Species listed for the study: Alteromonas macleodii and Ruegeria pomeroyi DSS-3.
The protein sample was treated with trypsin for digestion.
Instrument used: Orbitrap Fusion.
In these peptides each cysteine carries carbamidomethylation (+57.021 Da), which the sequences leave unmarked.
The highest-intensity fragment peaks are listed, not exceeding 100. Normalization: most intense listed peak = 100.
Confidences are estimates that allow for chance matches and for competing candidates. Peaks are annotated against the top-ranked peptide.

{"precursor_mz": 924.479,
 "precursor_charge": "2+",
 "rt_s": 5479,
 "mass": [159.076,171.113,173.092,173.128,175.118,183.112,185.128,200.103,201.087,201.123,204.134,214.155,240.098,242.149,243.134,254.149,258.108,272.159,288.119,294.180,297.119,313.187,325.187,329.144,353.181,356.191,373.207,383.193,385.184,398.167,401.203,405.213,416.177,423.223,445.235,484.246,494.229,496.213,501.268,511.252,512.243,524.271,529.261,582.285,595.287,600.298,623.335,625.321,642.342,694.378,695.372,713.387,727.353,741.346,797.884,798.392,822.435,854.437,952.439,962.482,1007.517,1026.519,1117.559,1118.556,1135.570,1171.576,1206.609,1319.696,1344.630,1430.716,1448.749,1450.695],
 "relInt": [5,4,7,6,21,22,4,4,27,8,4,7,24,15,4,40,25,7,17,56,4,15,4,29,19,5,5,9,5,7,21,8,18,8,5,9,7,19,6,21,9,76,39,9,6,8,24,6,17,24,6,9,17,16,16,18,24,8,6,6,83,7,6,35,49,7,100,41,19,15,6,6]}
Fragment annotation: {"294.18": "y2 +FK", "423.22": "y3 +E", "524.27": "y4 +T", "623.34": "y5 +V", "694.38": "y6 +A", "822.44": "y7 +Q", "1007.52": "y9 +GQ", "1135.57": "y10 +Q", "1206.61": "y11 +A", "1319.70": "y12 +L", "201.12": "b2 +LS", "272.16": "b3 +A", "401.20": "b4 +E", "529.26": "b5 +Q", "642.34": "b6 +L", "713.39": "b7 +A", "1026.52": "b10 +QGQ", "405.21": "y3-H2O", "1117.56": "y10-H2O", "1118.56": "y10-NH3", "1430.72": "y13-NH3", "183.11": "b2-H2O", "254.15": "b3-H2O", "383.19": "b4-H2O", "511.25": "b5-H2O", "625.32": "b6-NH3", "695.37": "b7-H2O", "173.13": "a2", "373.21": "a4", "501.27": "a5", "159.08": "internal SA", "171.11": "internal AV", "173.09": "internal AE-CO", "185.13": "internal LA", "200.10": "internal AQ", "201.09": "internal AE", "214.16": "internal QL-CO", "240.10": "internal EQ-H2O", "242.15": "internal QL", "258.11": "internal EQ", "288.12": "internal SAE", "313.19": "internal QLA", "329.14": "internal AEQ", "385.18": "internal AQGQ", "416.18": "internal SAEQ"}
Candidates, best first:
1) LSAEQLAQGQQAVTEFK	0.99
Elemental formula: C80H130N22O28
Calculated mass: 1846.9425 Da
Explained intensity: 79%
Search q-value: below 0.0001
Protein match: Cytochrome P450 family protein (SPO1622, Q5LSZ2)
Measured neutral mass: 1846.943 Da
Stretches of unproven order: L1-S2, G9-Q10, F16-K17